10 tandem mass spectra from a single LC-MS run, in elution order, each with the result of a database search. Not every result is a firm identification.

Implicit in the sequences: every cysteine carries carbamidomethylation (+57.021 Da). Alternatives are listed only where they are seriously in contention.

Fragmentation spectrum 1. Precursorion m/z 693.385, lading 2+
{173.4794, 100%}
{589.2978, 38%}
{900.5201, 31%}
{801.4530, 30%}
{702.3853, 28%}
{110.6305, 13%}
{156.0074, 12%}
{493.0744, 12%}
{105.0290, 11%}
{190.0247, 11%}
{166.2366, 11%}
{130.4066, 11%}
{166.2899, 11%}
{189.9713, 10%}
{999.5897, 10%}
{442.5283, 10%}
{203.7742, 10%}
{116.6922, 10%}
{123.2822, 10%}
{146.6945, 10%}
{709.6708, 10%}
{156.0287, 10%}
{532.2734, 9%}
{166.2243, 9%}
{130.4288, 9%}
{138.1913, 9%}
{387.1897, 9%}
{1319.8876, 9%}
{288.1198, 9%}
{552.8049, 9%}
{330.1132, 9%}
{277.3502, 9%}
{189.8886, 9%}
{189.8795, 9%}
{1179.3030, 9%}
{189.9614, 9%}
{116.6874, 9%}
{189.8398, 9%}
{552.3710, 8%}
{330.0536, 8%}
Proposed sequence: TGEVVVVIGPSGSGK
Conf.: very high
Marked peaks: y6 = 532.2734, y7 = 589.2978, y8 = 702.3853, y9 = 801.4530, y10 = 900.5201, y11 = 999.5897, b3 = 288.1198, b4 = 387.1897

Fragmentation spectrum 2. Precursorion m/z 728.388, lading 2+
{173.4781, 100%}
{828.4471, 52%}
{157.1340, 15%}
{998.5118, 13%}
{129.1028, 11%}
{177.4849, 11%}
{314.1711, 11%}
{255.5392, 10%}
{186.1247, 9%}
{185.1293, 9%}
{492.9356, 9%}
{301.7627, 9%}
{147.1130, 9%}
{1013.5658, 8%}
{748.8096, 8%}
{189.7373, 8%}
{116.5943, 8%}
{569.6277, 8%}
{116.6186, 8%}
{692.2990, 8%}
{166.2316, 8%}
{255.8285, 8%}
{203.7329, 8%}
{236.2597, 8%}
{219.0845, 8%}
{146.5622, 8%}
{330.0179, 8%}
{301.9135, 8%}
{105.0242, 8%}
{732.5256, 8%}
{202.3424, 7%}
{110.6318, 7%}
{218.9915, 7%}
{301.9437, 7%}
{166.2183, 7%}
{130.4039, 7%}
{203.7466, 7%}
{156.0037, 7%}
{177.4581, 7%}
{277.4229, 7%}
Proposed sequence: ALEEGKPENIVEK
Conf.: high
Marked peaks: y1 = 147.1130, y7 = 828.4471, y9 = 1013.5658, b2 = 185.1293, b3 = 314.1711, y1-H2O = 129.1028, a2 = 157.1340

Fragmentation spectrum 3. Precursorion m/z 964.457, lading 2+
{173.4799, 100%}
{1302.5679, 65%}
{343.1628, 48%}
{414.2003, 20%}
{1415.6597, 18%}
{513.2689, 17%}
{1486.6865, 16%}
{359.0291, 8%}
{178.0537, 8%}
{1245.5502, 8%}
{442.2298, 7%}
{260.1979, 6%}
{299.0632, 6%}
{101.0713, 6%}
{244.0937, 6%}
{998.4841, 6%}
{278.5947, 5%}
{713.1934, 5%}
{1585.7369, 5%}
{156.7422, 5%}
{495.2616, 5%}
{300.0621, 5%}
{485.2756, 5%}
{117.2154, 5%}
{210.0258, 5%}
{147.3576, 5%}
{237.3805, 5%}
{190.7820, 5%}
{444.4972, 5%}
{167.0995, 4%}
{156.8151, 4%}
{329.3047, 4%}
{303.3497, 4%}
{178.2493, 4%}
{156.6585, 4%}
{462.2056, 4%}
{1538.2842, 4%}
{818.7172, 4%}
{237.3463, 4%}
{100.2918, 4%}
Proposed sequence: VDQVAIGSCTNSSYADLK
Conf.: high
Marked peaks: y2 = 260.1979, y9 = 998.4841, y11 = 1245.5502, y12 = 1302.5679, y13 = 1415.6597, y14 = 1486.6865, b3 = 343.1628, b4 = 442.2298, b5 = 513.2689, b5-H2O = 495.2616, a5 = 485.2756, DQ internal = 244.0937, DQVA internal = 414.2003, imm. Q = 101.0713

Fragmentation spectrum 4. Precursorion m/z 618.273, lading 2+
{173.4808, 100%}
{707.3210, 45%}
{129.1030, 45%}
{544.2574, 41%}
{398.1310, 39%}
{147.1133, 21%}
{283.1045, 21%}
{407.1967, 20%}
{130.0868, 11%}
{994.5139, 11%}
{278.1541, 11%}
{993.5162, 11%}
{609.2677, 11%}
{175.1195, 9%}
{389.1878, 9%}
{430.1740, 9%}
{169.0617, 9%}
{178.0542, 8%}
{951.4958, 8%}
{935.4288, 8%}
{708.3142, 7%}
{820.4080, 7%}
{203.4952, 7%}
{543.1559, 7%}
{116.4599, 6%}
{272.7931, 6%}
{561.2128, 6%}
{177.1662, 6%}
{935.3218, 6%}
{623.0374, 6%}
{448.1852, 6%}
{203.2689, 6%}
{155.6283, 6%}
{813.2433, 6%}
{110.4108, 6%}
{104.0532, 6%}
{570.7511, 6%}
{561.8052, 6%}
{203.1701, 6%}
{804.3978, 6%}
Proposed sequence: EGNDLYHEMK
Conf.: very high
Marked peaks: y1 = 147.1133, y2 = 278.1541, y3 = 407.1967, y4 = 544.2574, y5 = 707.3210, y6 = 820.4080, y7 = 935.4288, y1-H2O = 129.1030, y1-NH3 = 130.0868, y3-H2O = 389.1878, b2-H2O = 169.0617, b3-H2O = 283.1045, b4-H2O = 398.1310, precursor-H2O^2 = 609.2677, YHE internal = 430.1740, YHEM internal = 561.2128, imm. M = 104.0532

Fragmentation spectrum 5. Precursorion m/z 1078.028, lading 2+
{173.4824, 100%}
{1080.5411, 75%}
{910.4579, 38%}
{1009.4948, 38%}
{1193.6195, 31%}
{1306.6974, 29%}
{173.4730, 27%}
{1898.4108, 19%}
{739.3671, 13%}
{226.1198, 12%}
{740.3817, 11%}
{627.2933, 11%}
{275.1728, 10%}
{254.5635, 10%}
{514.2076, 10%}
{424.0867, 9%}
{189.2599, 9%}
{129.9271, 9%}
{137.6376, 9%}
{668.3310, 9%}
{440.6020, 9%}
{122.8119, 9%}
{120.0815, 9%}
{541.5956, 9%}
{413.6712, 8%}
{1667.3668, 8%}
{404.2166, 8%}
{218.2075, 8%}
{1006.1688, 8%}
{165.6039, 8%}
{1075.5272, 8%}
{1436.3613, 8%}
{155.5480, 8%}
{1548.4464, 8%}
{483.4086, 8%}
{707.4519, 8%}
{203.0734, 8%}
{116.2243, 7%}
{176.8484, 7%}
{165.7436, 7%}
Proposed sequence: TSFPQCQLIAGNVATYEGAK
Conf.: high
Marked peaks: y3 = 275.1728, y4 = 404.2166, y6 = 668.3310, y7 = 739.3671, y10 = 1009.4948, y11 = 1080.5411, y12 = 1193.6195, y13 = 1306.6974, y17^2 = 910.4579, b9 = 1075.5272, PQ internal = 226.1198, PQCQ internal = 514.2076, PQCQL internal = 627.2933, PQCQLI internal = 740.3817, imm. F = 120.0815

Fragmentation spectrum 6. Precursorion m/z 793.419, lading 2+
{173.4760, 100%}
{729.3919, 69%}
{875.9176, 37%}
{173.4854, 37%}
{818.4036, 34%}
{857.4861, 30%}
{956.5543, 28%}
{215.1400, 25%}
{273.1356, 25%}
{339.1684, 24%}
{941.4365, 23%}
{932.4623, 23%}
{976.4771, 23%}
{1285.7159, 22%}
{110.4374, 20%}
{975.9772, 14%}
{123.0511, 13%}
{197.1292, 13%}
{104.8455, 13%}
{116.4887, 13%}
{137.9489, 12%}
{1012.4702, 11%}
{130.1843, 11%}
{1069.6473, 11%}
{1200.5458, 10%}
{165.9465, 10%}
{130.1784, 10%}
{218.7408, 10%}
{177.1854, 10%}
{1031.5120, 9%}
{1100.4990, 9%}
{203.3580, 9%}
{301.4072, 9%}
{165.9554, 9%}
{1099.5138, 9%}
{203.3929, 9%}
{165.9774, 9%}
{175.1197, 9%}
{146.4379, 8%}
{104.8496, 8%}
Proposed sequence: NWSELVKPEQISR
Conf.: very high
Marked peaks: y1 = 175.1197, y6 = 729.3919, y7 = 857.4861, y8 = 956.5543, y9 = 1069.6473, y11 = 1285.7159, a2 = 273.1356

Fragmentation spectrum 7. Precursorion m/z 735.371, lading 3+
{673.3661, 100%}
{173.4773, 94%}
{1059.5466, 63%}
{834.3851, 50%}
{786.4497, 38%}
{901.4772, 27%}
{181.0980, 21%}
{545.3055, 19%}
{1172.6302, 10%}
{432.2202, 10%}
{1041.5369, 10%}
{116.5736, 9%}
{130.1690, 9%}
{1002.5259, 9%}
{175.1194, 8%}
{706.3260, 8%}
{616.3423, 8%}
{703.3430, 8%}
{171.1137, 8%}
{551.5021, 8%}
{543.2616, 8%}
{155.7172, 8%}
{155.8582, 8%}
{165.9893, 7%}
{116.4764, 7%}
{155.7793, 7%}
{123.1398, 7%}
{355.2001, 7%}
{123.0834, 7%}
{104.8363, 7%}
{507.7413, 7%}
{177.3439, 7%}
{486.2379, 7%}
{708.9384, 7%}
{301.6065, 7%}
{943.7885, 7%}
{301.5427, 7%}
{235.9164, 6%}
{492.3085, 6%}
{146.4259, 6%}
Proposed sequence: MPSAVGYQPTLGTDLGALQER
Conf.: very high
Marked peaks: y1 = 175.1194, y3 = 432.2202, y4 = 545.3055, y5 = 616.3423, y6 = 673.3661, y7 = 786.4497, y8 = 901.4772, y9 = 1002.5259, y10 = 1059.5466, y11 = 1172.6302, b5 = 486.2379, b6 = 543.2616, b7 = 706.3260, b8 = 834.3851, y10-H2O = 1041.5369, AV internal = 171.1137, PSAV internal = 355.2001

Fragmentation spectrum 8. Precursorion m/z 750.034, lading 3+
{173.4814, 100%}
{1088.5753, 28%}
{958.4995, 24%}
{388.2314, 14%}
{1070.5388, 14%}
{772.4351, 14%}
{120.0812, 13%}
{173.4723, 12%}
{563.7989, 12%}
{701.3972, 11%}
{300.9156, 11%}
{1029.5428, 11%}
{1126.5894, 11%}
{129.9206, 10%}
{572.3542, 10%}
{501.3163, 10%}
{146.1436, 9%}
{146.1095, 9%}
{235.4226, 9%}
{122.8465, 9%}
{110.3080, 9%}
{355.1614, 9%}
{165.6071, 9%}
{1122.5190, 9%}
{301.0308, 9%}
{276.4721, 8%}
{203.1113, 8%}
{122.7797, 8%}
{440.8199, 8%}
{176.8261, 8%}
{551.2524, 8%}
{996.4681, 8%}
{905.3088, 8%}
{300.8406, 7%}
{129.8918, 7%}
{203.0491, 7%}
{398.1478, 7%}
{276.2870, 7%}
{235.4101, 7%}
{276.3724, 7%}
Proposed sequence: FTGWTDVDLSPAGEAEALAAAR
Conf.: high
Marked peaks: y4 = 388.2314, y5 = 501.3163, y6 = 572.3542, y7 = 701.3972, y8 = 772.4351, y10 = 958.4995, y11 = 1029.5428, y12 = 1126.5894, y12^2 = 563.7989, b10 = 1122.5190, PAGE internal = 355.1614, imm. F = 120.0812

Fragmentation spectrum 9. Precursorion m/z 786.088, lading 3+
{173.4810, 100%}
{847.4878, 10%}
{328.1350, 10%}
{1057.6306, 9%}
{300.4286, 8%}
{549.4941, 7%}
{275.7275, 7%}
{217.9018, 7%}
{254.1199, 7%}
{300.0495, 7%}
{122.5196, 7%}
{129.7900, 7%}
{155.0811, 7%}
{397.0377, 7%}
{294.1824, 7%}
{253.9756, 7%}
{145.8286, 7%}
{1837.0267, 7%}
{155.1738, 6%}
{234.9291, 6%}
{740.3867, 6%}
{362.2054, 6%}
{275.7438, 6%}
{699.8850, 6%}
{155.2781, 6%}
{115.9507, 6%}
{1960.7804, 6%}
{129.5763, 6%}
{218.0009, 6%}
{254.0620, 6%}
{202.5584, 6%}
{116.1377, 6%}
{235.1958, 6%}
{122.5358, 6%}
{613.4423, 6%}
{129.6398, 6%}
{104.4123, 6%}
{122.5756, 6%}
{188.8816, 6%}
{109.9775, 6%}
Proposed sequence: EETSLPITVVDDPLSTVVVGTGK
Conf.: low
Marked peaks: y4 = 362.2054, y9 = 847.4878, y11 = 1057.6306

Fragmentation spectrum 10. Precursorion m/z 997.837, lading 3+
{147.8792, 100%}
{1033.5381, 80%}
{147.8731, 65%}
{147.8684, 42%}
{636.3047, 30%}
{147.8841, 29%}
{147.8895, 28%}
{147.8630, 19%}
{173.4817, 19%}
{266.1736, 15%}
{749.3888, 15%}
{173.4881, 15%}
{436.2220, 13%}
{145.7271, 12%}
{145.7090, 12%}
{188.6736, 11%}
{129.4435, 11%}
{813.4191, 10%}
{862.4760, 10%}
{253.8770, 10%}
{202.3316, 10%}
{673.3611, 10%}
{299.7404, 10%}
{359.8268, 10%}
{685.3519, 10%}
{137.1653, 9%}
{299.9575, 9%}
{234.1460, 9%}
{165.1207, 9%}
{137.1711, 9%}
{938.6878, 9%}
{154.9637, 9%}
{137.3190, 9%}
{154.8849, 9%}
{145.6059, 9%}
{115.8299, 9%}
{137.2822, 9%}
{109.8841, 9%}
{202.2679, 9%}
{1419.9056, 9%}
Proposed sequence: DQKEIAQVGTISANSDSTIGNIIAEAMSK
Conf.: high
Marked peaks: y2 = 234.1460, y4 = 436.2220, y6 = 636.3047, y7 = 749.3888, y8 = 862.4760, y10 = 1033.5381, b6 = 685.3519, b7 = 813.4191

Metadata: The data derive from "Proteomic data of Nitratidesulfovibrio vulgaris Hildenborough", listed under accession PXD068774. The sample derives from Nitratidesulfovibrio vulgaris str. Hildenborough. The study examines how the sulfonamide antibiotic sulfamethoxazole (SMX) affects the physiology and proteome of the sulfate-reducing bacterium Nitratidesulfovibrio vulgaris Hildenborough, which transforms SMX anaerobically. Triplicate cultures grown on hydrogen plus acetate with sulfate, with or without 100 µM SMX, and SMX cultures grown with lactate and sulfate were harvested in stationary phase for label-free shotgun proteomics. Conditions of this sample: strain: Hildenborough DSM 644; material: whole cell pellet; treatment: no sulfamethoxazole; dose: 0 µM; medium: hydrogen, acetate, sulfate; time: day 31, late stationary phase; extract: tryptic digest of crude extract. Digestion was done with trypsin. Fragmentation was carried out by HCD, with Orbitrap Fusion as the instrument.